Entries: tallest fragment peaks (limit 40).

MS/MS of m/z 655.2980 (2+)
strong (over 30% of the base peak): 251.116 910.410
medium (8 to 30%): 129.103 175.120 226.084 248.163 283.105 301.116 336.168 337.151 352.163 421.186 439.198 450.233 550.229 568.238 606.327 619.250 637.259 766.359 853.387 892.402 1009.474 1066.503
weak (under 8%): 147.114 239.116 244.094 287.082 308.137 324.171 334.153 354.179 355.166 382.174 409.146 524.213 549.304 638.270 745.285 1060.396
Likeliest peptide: ENGVGSC[+57.0215]GVSSTR (very strong, 99%)
Formula: C49H84N18O22S
Calculated mass: 1308.5728 Da
Precursor mass error: +6.6 ppm
Intensity explained: 53%
Bond coverage: 9 of 12
Stretches of unproven order: E1-N2, S10-T12
Annotation: y1 (175.120), y4 (450.233), y5 (549.304), y6 (606.327), y7 (766.359), y8 (853.387), y9 (910.410), y10 (1009.474), y11 (1066.503), b2 (244.094), b3 (301.116), y9-H2O (892.402), b2-H2O (226.084), b3-H2O (283.105), b4-H2O (382.174), b5-H2O (439.198)

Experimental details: Species: Arabidopsis thaliana. Sample details: strain: Col-0; genotype: wild type; material: seedlings (cotyledons); treatment: lincomycin; time: 6 days after sowing; extract: soluble protein fraction. Proteins were digested with trypsin. Data acquired on Q Exactive.